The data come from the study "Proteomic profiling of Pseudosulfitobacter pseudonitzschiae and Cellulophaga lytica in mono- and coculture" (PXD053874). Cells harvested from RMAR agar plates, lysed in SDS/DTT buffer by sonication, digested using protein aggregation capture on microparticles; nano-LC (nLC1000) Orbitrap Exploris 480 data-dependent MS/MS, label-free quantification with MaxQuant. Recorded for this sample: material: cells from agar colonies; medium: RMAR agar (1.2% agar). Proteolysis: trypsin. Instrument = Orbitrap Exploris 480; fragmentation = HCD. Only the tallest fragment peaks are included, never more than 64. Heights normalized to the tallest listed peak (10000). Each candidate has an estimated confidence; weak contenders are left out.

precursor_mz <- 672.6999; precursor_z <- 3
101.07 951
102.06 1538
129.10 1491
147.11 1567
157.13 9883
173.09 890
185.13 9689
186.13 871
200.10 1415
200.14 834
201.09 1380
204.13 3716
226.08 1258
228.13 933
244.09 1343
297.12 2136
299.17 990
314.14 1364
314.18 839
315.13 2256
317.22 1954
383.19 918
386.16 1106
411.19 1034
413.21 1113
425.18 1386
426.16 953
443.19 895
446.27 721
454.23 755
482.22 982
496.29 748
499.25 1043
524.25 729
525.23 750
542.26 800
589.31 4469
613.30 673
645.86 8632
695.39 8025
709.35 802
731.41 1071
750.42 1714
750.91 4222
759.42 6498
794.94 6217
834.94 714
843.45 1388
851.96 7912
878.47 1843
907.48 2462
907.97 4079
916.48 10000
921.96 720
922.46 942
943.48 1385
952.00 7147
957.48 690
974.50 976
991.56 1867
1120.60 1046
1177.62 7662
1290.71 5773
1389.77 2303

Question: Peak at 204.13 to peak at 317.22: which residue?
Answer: Observed difference: 113.09. Matching residue: leucine or isoleucine (L/I). Residue mass: 113.08.

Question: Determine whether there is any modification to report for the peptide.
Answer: No reportable modification.

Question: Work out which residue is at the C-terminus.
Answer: Lysine [K].

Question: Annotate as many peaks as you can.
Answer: 147.11 y1 +K, 204.13 y2 +G, 317.22 y3 +L, 731.41 y6 +REE, 878.47 y7 +F, 991.56 y8 +L, 496.29 y8++, 1120.60 y9 +E, 1177.62 y10 +G, 589.31 y10++, 1290.71 y11 +L, 645.86 y11++, 1389.77 y12 +V, 695.39 y12++, 759.42 y13++ +Q, 794.94 y14++ +A, 851.96 y15++ +N, 916.48 y16++ +E, 952.00 y17++ +A, 185.13 b2 +LA, 499.25 b5 +ENA, 129.10 y1-H2O, 750.42 y13-H2O++, 750.91 y13-NH3++, 843.45 y15-NH3++, 907.48 y16-H2O++, 907.97 y16-NH3++, 943.48 y17-NH3++, 411.19 b4-NH3, 482.22 b5-NH3, 709.35 b7-NH3, 157.13 a2, 173.09 int. AE-CO, 200.10 int. AQ, 200.14 int. QV-CO, 201.09 int. AE, 226.08 int. EN-H2O, 228.13 int. QV, 244.09 int. EN, 297.12 int. AEN-H2O, 299.17 int. AQV, 314.14 int. NAQ, 315.13 int. AEN, 386.16 int. AENA, 413.21 int. NAQV, 443.19 int. ENAQ, 101.07 imm Q, 102.06 imm E

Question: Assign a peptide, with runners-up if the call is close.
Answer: LAENAQVLGELFREELGK
Probability correct: 0.99

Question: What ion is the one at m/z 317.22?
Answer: At m/z 317.22 the ion is y3, which denotes the last 3 residues (LGK), charge 1+.

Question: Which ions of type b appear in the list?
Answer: b2 and b5.